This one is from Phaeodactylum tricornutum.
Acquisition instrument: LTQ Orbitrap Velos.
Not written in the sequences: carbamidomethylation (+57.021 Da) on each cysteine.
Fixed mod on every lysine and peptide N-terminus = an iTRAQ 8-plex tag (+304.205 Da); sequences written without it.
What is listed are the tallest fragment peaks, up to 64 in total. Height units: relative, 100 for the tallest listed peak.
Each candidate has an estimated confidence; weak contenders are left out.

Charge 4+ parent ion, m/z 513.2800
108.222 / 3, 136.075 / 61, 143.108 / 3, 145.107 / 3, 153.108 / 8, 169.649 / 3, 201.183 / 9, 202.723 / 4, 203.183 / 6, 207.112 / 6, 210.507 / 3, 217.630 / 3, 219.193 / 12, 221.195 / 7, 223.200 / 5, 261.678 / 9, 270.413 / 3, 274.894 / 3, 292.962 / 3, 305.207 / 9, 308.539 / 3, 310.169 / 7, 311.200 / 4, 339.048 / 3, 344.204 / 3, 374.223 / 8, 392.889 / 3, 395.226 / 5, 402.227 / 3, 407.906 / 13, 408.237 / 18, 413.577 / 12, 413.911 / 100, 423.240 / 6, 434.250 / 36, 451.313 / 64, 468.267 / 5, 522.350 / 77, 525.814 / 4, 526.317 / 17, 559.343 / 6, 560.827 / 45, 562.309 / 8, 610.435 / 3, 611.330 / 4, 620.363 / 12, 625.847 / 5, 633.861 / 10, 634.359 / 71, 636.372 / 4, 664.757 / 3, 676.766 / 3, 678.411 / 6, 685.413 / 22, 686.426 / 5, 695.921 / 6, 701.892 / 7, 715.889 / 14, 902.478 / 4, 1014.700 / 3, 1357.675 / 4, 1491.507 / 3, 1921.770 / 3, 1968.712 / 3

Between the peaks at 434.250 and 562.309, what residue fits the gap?
The separation is 128.059, consistent with glutamine (Q) at residue mass 128.059.

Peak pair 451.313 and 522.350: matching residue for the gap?
Gap 71.037: alanine (A), residue mass 71.037.

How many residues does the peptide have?
The peptide is 9 residues long.

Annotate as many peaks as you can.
{"y1 +K": 451.313, "y2 +A": 522.350, "y2 2+": 261.678, "y3 +Y": 685.413, "b1 +E": 434.250, "b2 +Q": 562.309, "b4 2+ +GK": 526.317, "b5-H3PO4 2+": 560.827, "b6-H3PO4 2+": 634.359, "b7-H3PO4 2+": 715.889, "Y immonium": 136.075, "cleaved tag": 305.207, "y3 isotope": 686.426}

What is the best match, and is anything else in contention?
EQGKS(ph)FYAK, firm, 99%

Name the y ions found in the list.
y1, y2 and y3.